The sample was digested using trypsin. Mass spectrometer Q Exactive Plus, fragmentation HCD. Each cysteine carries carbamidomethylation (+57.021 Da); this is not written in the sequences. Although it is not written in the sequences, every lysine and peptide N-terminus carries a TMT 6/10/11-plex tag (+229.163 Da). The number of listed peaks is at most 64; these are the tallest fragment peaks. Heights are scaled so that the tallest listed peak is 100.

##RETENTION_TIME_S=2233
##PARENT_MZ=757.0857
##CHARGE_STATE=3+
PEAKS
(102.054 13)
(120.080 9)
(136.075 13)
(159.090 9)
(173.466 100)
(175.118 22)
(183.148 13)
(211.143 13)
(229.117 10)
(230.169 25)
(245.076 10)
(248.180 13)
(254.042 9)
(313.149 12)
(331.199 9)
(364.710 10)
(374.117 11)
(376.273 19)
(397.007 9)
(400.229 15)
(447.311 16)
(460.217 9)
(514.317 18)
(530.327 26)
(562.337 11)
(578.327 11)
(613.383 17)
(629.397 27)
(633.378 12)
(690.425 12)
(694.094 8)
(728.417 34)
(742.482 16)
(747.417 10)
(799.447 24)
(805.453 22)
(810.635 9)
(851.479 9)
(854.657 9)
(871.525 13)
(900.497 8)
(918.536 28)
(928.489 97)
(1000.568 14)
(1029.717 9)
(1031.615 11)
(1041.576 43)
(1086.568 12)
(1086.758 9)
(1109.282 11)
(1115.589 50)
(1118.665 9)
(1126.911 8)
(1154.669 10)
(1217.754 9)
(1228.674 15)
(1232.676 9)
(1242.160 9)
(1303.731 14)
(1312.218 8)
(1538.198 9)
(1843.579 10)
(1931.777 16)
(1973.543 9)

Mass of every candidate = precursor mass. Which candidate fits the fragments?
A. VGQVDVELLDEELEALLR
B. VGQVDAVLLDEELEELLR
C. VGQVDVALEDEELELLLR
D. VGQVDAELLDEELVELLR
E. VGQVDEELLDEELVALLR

The answer is D.

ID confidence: firm
Assigned peaks: 102.054 E immonium; 175.118 y1; 230.169 tag ion; 374.117 int(DEE); 514.317 b3; 530.327 y4; 613.383 b4; 629.397 y5; 728.417 b5; 742.482 y6; 799.447 b6; 871.525 y7; 900.497 a7; 928.489 b7; 1000.568 y8; 1041.576 b8; 1115.589 y9; 1154.669 b9; 1228.674 y10